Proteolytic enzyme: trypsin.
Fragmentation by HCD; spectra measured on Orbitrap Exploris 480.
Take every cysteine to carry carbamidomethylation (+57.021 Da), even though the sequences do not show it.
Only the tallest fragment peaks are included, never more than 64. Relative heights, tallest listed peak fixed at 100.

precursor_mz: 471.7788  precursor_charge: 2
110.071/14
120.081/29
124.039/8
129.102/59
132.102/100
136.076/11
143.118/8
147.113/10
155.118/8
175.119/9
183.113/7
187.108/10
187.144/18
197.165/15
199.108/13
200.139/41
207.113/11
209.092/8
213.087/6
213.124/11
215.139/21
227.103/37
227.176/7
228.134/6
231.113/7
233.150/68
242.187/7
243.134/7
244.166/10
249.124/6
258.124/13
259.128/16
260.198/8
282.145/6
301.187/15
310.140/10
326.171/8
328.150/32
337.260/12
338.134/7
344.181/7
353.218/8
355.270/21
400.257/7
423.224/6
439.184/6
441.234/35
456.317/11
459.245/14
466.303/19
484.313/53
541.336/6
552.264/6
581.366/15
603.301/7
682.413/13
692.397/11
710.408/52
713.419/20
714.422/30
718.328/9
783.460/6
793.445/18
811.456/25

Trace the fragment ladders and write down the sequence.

With m/z 471.7788 and charge 2+, the precursor has a neutral mass of 941.543 Da.

y series from the C-terminal end, starting value H2O + H+ (19.018):
y1 132.102: +113.084 = L/I
y2 233.150: +101.048 = T
y4 459.245: +226.095 = a mass that would fit E + P
From the last y ion up to MH+: 483.31 = unidentified residues

b fragments, read from the N-terminus, starting with one proton (1.007):
b2 242.187: +241.180 = a mass that would fit K + L/I
b3 355.270: +113.083 = L/I
b4 484.313: +129.043 = E
b5 581.366: +97.053 = P
b6 710.408: +129.042 = E
b7 811.456: +101.048 = T
MH+ minus water minus the last b ion: 113.08 = L/I

Partial sequence: {241.180}LEPETL. Leu and Ile weigh the same, so both are written L.

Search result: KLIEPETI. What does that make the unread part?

241.180: KL, 241.179 by calculation
Its calculated mass is 941.543 Da, and the precursor gives 941.543.

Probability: 0.99
Fragment ions: 132.10 = y1+; 199.11 = int(EP-CO); 209.09 = int(EP-H2O); 215.14 = y2-H2O+; 227.10 = int(EP); 227.18 = int(LI); 233.15 = y2+; 242.19 = b2+; 243.13 = int(IE); 310.14 = int(PET-H2O); 328.15 = int(PET); 337.26 = b3-H2O+; 344.18 = y3-H2O+; 355.27 = b3+; 441.23 = y4-H2O+; 456.32 = a4+; 459.25 = y4+; 466.30 = b4-H2O+; 484.31 = b4+; 581.37 = b5+; 682.41 = a6+; 692.40 = b6-H2O+; 710.41 = b6+; 783.46 = a7+; 793.45 = b7-H2O+; 811.46 = b7+